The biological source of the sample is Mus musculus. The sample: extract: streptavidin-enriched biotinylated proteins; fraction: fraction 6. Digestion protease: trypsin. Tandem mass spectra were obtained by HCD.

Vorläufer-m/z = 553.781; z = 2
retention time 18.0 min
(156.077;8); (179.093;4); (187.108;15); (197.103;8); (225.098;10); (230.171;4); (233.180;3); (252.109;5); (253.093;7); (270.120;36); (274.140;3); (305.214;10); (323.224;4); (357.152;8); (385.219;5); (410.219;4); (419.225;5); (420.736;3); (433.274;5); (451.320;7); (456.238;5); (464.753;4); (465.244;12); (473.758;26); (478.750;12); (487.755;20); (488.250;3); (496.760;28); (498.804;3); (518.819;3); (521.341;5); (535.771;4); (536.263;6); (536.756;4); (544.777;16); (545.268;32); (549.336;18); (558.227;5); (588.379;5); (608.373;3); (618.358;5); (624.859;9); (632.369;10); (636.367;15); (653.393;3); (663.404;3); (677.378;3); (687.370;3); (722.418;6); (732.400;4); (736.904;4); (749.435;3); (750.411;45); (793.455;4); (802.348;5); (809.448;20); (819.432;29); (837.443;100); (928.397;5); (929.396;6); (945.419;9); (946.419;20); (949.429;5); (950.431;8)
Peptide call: (tmtpro)-PFSNSHN (prob. 0.95)
PTMs: a TMTpro tag on the N-terminus
Explained intensity: 61%
Bonds covered: 5 of 6
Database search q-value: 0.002
Peptide ends: one end was not made by the enzyme
Fragment ions:
837.443  b5
750.411  b4
270.120  y2
545.268  parent-NH3²⁺
819.432  b5-H2O
487.755  b6²⁺
809.448  a5
549.336  b2
544.777  parent-H2O²⁺
636.367  b3
478.750  b6-H2O²⁺
225.098  int(SH)
305.214  whole tag
197.103  int(SH-CO)
357.152  y3
253.093  y2-NH3
722.418  a4
521.341  a2
618.358  b3-H2O
252.109  y2-H2O
558.227  y5
732.400  b4-H2O
608.373  a3